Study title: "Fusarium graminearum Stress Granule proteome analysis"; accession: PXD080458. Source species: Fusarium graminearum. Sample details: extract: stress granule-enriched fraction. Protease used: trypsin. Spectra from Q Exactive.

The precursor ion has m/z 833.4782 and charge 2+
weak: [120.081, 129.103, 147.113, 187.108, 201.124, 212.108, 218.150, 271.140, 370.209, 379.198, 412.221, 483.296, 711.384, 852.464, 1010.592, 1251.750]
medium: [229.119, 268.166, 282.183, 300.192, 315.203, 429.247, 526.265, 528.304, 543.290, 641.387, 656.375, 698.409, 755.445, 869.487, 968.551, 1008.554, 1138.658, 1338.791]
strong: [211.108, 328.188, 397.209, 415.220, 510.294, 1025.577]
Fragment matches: 129.10 -> y1-H2O; 147.11 -> y1; 187.11 -> int. VS; 201.12 -> a2; 211.11 -> b2-H2O; 218.15 -> y2; 229.12 -> b2; 271.14 -> int. GVN; 300.19 -> a3; 315.20 -> y3; 328.19 -> b3; 370.21 -> int. GVNV; 397.21 -> b4-H2O; 412.22 -> y4-NH3; 415.22 -> b4; 429.25 -> y4; 510.29 -> b5-H2O; 526.27 -> y5-NH3; 528.30 -> b5; 543.29 -> y5; 641.39 -> b6; 656.38 -> y6; 698.41 -> b7; 755.45 -> y7; 852.46 -> y8-NH3; 869.49 -> y8; 968.55 -> y9; 1008.55 -> y10-NH3; 1010.59 -> b10; 1025.58 -> y10; 1138.66 -> y11; 1251.75 -> y12
Sequences that fit:
* [+42.0106]-SVVSLLGVNVLNNPAK (near certain, 99%)
PTMs: acetylation on the N-terminus; Monoisotopic mass: 1664.9461 Da; Mass error: -2.6 ppm; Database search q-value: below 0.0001; Species: Gibberella zeae; Observed mass: 1664.942 Da